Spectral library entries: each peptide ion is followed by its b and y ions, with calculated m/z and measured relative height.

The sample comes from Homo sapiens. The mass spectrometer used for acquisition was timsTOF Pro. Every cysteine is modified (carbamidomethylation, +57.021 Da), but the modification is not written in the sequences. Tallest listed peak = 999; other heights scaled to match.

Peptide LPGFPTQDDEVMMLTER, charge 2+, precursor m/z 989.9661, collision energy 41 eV
[415.234] 743 = b4+
[879.443] 105 = y7+
[1100.490] 476 = b10+
[1123.512] 604 = y9+
[1199.558] 999 = b11+
[1564.698] 918 = y13+

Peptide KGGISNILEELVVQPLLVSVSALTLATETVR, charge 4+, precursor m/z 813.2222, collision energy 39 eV
[605.325] 563 = y5+
[670.388] 575 = b7+
[676.362] 939 = y6+
[789.446] 418 = y7+
[789.448] 999 = b15++
[845.991] 309 = b16++
[890.494] 291 = y8+
[1003.578] 212 = y9+
[1041.557] 291 = b10+
[1154.642] 369 = b11+
[1161.647] 520 = y11+

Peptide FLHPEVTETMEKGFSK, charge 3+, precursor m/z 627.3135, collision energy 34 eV
[438.235] 803 = y4+
[566.330] 999 = y5+
[624.314] 523 = b5+
[695.372] 635 = y6+
[723.382] 700 = b6+
[824.430] 775 = b7+
[826.413] 523 = y7+
[1054.520] 504 = b9+

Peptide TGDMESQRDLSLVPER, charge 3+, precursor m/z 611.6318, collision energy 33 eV
[401.214] 607 = y3+
[500.283] 407 = y4+
[534.186] 776 = b5+
[542.809] 661 = y9++
[606.838] 569 = y10++
[613.367] 492 = y5+
[650.354] 999 = y11++
[700.399] 730 = y6+
[714.876] 753 = y12++
[780.396] 745 = y13++
[837.909] 507 = y14++
[866.420] 676 = y15++
[928.510] 561 = y8+
[1020.405] 830 = b9+

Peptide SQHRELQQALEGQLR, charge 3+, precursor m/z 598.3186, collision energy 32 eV
[319.654] 926 = b5++
[376.196] 759 = b6++
[440.225] 653 = b7++
[457.756] 60 = y8++
[473.283] 406 = y4+
[504.254] 859 = b8++
[509.258] 460 = b4+
[539.773] 999 = b9++
[602.326] 686 = y5+
[715.410] 606 = y6+
[720.900] 553 = y12++
[751.385] 260 = b6+
[786.447] 546 = y7+
[789.429] 713 = y13++
[879.443] 420 = b7+
[914.505] 213 = y8+
[1078.539] 146 = b9+

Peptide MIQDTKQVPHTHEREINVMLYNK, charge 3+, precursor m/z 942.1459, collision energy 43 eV
[668.344] 297 = y5+
[881.455] 453 = y7+
[972.491] 648 = b16++
[1079.047] 640 = b18++
[1178.599] 999 = b10+

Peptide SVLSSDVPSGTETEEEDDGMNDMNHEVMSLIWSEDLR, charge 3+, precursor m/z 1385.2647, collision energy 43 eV
[300.192] 801 = b3+
[403.196] 933 = y6++
[474.256] 122 = b5+
[532.273] 85 = y4+
[688.351] 933 = b7+
[805.384] 961 = y6+
[1031.552] 85 = y8+
[1196.522] 999 = y20++

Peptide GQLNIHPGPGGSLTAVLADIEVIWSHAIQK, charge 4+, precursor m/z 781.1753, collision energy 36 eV
[388.255] 406 = y3+
[409.219] 486 = b8++
[459.293] 539 = y4+
[491.777] 593 = y8++
[526.298] 446 = b5+
[558.283] 906 = b12++
[614.825] 833 = b13++
[662.375] 486 = y11++
[663.357] 366 = b6+
[665.349] 779 = b14++
[683.383] 446 = y6+
[700.868] 559 = b15++
[719.888] 826 = y12++
[750.402] 626 = b16++
[755.407] 786 = y13++
[811.949] 999 = y14++
[817.432] 626 = b8+
[842.462] 693 = b18++
[861.483] 753 = y15++
[869.463] 559 = y7+
[897.001] 726 = y16++
[899.976] 726 = b19++
[914.484] 240 = b9+
[947.525] 586 = y17++
[982.547] 533 = y8+
[1028.527] 433 = b11+
[1076.094] 60 = y20++
[1081.615] 566 = y9+
[1115.559] 386 = b12+
[1228.643] 546 = b13+
[1323.742] 273 = y11+

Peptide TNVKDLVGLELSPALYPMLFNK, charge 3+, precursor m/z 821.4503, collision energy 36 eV
[408.224] 291 = y3+
[521.308] 457 = y4+
[535.298] 999 = b10++
[558.288] 365 = b5+
[591.840] 657 = b11++
[597.323] 80 = y10++
[635.356] 354 = b12++
[640.839] 554 = y11++
[749.401] 411 = y6+
[770.441] 360 = b7+
[827.462] 228 = b8+
[912.465] 525 = y7+
[1069.589] 468 = b10+
[1096.586] 245 = y9+
[1193.639] 502 = y10+

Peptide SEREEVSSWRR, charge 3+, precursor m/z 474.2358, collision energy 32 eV
[373.183] 512 = b3+
[409.188] 448 = b7++
[460.241] 497 = y7++
[502.226] 195 = b4+
[517.299] 210 = y3+
[524.762] 380 = y8++
[631.268] 999 = b5+
[730.337] 312 = b6+
[817.369] 249 = b7+

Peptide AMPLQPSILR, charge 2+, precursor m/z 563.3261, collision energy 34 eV
[288.203] 455 = y2+
[488.319] 415 = y4+
[585.372] 999 = y5+
[713.430] 595 = y6+
[826.515] 495 = y7+
[923.567] 679 = y8+